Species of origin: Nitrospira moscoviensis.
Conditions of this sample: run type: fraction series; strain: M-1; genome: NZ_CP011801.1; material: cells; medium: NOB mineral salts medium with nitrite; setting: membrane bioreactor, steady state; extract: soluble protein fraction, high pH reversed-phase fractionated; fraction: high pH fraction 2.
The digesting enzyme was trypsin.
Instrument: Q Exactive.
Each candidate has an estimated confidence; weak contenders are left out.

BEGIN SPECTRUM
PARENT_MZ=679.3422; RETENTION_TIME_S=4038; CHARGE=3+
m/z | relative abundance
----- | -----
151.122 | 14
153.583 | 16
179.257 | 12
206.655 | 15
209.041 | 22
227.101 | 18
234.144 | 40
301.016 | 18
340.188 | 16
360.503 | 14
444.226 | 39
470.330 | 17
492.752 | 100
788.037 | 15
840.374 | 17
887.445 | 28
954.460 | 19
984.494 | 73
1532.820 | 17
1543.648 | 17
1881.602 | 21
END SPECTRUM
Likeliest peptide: AGPELNEEIVPPEANLESK
Posterior probability: 0.60
Next best: anything else (0.40)
Precursor neutral mass: 2035.005 Da
Fragment ions: 227.101 is internal PE, 234.144 is y2, 340.188 is internal PEL, 444.226 is y8 2+, 492.752 is y9 2+, 840.374 is b8, 887.445 is y8, 984.494 is y9